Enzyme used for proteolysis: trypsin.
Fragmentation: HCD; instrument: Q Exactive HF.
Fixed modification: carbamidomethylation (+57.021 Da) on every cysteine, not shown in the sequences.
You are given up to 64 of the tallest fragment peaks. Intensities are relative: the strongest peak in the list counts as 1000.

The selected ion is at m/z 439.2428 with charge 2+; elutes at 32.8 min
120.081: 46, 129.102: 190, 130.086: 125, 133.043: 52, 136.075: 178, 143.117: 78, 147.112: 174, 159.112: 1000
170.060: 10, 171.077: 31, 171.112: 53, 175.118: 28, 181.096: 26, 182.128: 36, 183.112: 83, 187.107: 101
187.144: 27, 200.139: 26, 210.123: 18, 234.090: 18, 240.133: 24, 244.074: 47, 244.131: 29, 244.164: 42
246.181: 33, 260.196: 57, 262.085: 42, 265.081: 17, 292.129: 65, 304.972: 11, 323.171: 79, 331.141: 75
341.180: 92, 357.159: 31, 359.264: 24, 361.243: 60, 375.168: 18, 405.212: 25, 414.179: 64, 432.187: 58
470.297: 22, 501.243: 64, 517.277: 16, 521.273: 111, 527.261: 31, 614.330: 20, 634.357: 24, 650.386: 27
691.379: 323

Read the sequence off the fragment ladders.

Charge 2+ and m/z 439.2428 put the neutral mass of the precursor at 876.471 Da.

y ladder as read from the C-terminus, with water plus a proton (19.018) as the base:
y1 147.112: +128.094 = K
y2 260.196: +113.084 = L/I
y3 361.243: +101.047 = T
y4 521.273: +160.030 = C(+57.02)
y5 634.357: +113.084 = L/I
y6 691.379: +57.022 = G
What is left from the last y ion to MH+: 186.10 = a gap that fits S + V (order open)

b-ion ladder, read starting at the N-terminus, from a single proton (1.007):
b2 187.107: +186.100 = a gap that fits S + V (order open)
b3 244.131: +57.024 = G

What the steps support is <186.100>GLCTLK; they leave the rest open. Each L may be isoleucine.

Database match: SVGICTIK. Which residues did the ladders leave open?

SV weighs 186.100, for the gap of 186.100.
The peptide's calculated mass is 876.474 Da.

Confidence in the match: 0.99
Fragment annotation:
y1-H2O	129.102
y1-NH3	130.086
imm. C(cam)	133.043
internal-GI-CO	143.117
y1	147.112
a2	159.112
internal-GI	171.112
b2	187.107
internal-CT-CO	234.090
internal-CT-H2O	244.074
b3	244.131
y2	260.196
internal-CT	262.085
internal-GIC	331.141
internal-ICT-H2O	357.159
y3	361.243
internal-ICT	375.168
internal-GICT	432.187
y4	521.273
y5	634.357
y6	691.379